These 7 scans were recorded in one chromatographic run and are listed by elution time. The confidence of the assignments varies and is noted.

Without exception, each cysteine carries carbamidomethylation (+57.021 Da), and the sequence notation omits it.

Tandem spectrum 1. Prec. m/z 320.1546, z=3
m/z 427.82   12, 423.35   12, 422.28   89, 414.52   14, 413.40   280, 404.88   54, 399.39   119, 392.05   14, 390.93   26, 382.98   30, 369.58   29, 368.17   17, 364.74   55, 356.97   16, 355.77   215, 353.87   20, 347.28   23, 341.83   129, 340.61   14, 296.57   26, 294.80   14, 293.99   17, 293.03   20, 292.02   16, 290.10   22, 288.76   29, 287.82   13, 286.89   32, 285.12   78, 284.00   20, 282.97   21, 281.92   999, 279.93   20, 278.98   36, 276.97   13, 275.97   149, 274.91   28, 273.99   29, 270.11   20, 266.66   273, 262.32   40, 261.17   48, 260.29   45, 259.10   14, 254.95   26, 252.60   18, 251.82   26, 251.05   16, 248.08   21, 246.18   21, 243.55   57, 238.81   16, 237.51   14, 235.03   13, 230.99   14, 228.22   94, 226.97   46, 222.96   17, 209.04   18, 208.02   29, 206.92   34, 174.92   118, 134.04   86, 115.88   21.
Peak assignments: 134.04 is y1 | 275.97 is b6+++ or y6-H2O+++ | 281.92 is y6+++ | 413.40 is b6++ or y6-H2O++ | 422.28 is y6++
Assignment: DYRRPHD, 0.90

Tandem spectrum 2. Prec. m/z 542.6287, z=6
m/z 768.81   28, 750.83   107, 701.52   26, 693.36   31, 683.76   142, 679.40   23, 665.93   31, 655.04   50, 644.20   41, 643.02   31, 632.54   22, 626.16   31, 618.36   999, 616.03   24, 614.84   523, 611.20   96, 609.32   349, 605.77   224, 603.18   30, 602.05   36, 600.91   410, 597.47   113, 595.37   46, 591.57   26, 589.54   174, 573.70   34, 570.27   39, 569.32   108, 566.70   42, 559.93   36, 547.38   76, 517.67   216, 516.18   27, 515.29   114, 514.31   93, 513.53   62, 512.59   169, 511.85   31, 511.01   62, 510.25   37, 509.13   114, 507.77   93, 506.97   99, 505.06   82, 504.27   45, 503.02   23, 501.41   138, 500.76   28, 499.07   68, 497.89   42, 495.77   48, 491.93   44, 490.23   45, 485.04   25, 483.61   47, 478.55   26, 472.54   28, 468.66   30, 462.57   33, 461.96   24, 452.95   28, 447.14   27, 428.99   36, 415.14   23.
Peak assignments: none
Assignment: unassigned

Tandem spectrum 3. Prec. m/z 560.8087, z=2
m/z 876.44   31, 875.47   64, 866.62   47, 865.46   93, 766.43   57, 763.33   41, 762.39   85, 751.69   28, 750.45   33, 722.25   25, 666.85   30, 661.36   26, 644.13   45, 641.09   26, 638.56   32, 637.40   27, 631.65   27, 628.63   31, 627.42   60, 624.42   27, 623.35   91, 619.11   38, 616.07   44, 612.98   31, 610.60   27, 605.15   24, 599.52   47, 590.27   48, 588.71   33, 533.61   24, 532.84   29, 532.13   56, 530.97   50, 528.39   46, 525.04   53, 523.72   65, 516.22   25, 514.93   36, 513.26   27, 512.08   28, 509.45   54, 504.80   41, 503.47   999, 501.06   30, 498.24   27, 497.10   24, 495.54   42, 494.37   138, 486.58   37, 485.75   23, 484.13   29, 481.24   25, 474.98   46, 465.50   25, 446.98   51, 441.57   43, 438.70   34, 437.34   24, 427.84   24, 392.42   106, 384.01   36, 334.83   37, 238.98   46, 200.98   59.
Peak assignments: 392.42 is b6++ | 494.37 is y4 | 495.54 is y4 isotope | 498.24 is b4 | 503.47 is y8++ | 623.35 is y5 | 624.42 is y5 isotope | 627.42 is b5 | 762.39 is y6-NH3 | 763.33 is y6-NH3 isotope | 766.43 is b6-NH3 | 865.46 is b7-NH3 | 866.62 is b7-NH3 isotope
Assignment: DLIRERVYG, 0.98

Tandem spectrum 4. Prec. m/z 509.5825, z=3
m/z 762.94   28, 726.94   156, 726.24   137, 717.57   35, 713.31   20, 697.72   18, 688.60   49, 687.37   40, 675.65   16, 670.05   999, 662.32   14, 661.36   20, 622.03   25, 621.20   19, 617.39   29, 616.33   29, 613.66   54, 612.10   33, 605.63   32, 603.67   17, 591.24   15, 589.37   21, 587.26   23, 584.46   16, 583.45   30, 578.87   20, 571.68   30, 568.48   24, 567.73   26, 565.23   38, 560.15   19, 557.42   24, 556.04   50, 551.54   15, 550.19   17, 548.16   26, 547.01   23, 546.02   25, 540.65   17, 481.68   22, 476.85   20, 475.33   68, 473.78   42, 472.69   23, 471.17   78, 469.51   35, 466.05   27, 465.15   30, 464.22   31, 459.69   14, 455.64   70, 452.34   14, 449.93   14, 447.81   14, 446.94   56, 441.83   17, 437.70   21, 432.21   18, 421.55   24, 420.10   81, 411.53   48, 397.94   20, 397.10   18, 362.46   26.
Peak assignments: 670.05 is b11++ | 726.24 is b12++
Assignment: DEETKHQVLEEIG, 0.85

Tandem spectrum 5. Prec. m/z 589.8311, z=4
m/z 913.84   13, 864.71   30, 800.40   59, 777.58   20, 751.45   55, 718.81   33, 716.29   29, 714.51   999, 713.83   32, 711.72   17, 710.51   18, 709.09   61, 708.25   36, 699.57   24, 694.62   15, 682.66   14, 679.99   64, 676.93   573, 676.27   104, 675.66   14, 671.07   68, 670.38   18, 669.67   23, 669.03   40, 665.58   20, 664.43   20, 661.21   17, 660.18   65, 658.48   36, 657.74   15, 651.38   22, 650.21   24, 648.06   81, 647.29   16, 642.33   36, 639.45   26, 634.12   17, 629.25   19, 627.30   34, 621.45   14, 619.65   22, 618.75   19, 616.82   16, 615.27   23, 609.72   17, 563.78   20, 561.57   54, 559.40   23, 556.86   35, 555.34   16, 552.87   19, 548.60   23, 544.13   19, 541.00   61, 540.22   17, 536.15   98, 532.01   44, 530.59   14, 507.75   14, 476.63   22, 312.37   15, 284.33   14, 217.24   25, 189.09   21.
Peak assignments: 189.09 is a2 | 217.24 is b2 | 639.45 is b11++ | 669.03 is y10++ | 676.27 is b17-H2O+++ or y16+++ | 714.51 is y17+++
Assignment: DTLSNVKYVQEKKLIQRFF, 0.90

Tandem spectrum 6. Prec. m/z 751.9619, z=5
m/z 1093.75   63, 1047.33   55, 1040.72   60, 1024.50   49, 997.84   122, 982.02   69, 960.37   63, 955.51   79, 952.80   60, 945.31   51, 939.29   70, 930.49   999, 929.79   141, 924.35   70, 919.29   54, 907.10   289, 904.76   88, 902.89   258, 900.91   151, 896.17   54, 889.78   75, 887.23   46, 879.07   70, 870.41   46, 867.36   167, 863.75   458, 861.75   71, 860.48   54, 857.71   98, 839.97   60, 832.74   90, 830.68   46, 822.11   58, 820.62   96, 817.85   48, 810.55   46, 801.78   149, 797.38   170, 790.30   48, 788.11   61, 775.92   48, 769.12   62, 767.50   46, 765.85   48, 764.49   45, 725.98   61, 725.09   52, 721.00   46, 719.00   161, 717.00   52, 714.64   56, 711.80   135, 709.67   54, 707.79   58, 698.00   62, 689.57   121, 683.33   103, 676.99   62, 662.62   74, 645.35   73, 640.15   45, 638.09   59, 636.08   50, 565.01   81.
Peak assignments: 689.57 is y6 | 832.74 is b15++
Assignment: DSKFCEGVEAGHSMQGTQEEIAKYLGITRGPTKM, 0.80

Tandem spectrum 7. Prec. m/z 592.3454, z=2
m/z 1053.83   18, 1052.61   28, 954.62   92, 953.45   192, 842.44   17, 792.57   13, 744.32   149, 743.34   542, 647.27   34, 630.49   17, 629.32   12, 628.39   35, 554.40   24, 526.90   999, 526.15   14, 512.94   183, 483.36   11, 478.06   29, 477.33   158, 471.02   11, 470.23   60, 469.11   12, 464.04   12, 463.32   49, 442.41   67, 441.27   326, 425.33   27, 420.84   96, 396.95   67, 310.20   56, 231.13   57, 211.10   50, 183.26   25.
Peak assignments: 231.13 is y2 | 310.20 is b3-NH3 | 420.84 is b7++ | 441.27 is y4 | 442.41 is y4 isotope | 477.33 is b8++ | 526.90 is b9++ | 554.40 is y5 | 743.34 is b6 | 744.32 is b6 isotope | 953.45 is b8 | 954.62 is b8 isotope | 1052.61 is b9
Assignment: DPNRFLPIVL, 0.98

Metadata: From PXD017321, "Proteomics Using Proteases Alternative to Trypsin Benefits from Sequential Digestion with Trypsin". Species of origin: Schizosaccharomyces pombe OY26. Instrument: LTQ Orbitrap Elite; fragmentation: CID. Fragment m/z values are accurate only to about 0.5.